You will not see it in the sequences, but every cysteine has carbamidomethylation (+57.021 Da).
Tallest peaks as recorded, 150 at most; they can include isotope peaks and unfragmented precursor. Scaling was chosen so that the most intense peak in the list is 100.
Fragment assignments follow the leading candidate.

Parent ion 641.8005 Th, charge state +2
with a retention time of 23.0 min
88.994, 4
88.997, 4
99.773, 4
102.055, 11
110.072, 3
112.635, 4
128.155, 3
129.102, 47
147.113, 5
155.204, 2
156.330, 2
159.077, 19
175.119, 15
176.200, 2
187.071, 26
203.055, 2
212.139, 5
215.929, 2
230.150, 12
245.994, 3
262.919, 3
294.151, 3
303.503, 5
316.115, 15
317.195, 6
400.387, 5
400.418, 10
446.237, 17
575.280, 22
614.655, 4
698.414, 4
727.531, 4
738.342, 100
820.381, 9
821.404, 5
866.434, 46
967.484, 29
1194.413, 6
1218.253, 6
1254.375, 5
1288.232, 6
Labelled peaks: E immonium = 102.055, a2 = 159.077, y1 = 175.119, b2 = 187.071, int. TK-H2O = 212.139, int. TK = 230.150, b3 = 316.115, y3 = 317.195, y4 = 446.237, y5 = 575.280, y6 = 738.342, y7 = 866.434, y8 = 967.484
Putative peptide: DAETKYEEAAR, 99%
Modified residues: none | Molecular formula: C53H83N15O22 | Monoisotopic mass: 1281.5837 Da | Intensity explained: 67% | Backbone bonds with an ion: 8 of 10 | Precursor neutral mass: 1281.586 Da | Order not shown by the fragments: D1-A2

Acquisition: The sample was obtained from Schistosoma mansoni. Experimental condition: material: esophageal fragment; time: adult, 45 days after mouse infection. Proteolysis was carried out with trypsin.